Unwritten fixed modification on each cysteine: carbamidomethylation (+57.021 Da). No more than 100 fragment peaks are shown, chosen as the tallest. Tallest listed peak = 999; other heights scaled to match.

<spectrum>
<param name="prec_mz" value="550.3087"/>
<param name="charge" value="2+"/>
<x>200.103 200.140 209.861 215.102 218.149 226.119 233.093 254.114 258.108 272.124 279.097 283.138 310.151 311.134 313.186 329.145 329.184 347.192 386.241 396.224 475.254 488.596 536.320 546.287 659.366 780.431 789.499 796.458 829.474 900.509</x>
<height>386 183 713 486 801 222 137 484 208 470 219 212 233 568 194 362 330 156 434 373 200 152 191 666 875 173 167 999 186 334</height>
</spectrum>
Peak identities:
mz,ion
218.149,y2 +AK
347.192,y3 +E
475.254,y4 +Q
546.287,y5 +A
659.366,y6 +I
829.474,y8 +GI
900.509,y9 +A
200.103,b2 +QA
200.140,y2-H2O
329.184,y3-H2O
254.114,b3-NH3
310.151,b4-H2O
311.134,b4-NH3
536.320,b6-H2O
258.108,internal QE
313.186,internal IAQ
329.145,internal AQE
Interpretation: QAAGIIAQEAK
Conf.: 99%
Lower-ranked matches: n/a
Mods: none
Molecular formula: C47H82N14O16
Theoretical neutral mass: 1098.6033 Da
Precursor error: -0.4 ppm
Order not shown by the fragments: Q1-A2, G4-I5, A10-K11

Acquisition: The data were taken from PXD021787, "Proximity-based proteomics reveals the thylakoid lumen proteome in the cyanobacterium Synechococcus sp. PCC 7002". Species in the dataset: Synechococcus sp. and Picosynechococcus sp. PCC 7002. Sample conditions: strain: PCC 7002; material: cells; medium: A+ medium, 37 °C, continuous light; treatment: biotin-phenol 2.5 mM 30 min then H2O2 10 mM 1 min (APEX2 labelling); extract: streptavidin enrichment of biotinylated proteins, on-bead trypsin digest. The digest was prepared with trypsin. Mass spectrometer used: Q Exactive HF-X. Where isotope peaks gave a fragment's charge, it was converted to its singly charged m/z.